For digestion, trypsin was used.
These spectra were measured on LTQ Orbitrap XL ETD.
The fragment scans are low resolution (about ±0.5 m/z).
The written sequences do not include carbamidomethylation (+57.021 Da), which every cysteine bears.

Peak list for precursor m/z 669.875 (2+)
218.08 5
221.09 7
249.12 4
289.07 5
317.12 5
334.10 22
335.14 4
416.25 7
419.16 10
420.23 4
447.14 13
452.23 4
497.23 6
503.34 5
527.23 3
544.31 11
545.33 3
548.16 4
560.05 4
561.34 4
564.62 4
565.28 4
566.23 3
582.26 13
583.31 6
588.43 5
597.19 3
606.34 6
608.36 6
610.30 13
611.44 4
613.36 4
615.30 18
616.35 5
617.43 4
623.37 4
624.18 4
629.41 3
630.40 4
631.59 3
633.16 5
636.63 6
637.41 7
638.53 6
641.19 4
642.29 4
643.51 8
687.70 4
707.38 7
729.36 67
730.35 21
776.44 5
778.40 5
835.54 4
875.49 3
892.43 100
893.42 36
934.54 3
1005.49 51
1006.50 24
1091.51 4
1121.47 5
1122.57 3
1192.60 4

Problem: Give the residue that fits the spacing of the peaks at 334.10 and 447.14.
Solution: The spacing comes out at 113.04. That corresponds to leucine or isoleucine (L/I), residue mass 113.08.

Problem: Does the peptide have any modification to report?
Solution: No modifications to list.

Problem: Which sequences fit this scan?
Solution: YGILYNAQVVAK
Match confidence: 99%

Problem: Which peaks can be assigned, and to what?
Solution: 218.08: y2+, 221.09: b2+, 317.12: y3+, 334.10: b3+, 416.25: y4+, 419.16: a4+, 447.14: b4+, 527.23: y5-NH3+, 544.31: y5+, 545.33: y5+ isotope, 582.26: a5+, 610.30: b5+, 611.44: b5+ isotope, 615.30: y6+, 616.35: y6+ isotope, 729.36: y7+, 730.35: y7+ isotope, 778.40: b7-NH3+, 875.49: y8-NH3+, 892.43: y8+, 893.42: y8+ isotope, 1005.49: y9+, 1006.50: y9+ isotope, 1121.47: b10+, 1122.57: b10+ isotope, 1192.60: b11+

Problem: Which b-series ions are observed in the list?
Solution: b2, b3, b4, b5, b10 and b11.

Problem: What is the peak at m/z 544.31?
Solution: At m/z 544.31 the ion is y5+, which denotes the last 5 residues (QVVAK), charge 1+.

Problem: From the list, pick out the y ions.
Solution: y2, y3, y4, y5, y6, y7, y8 and y9.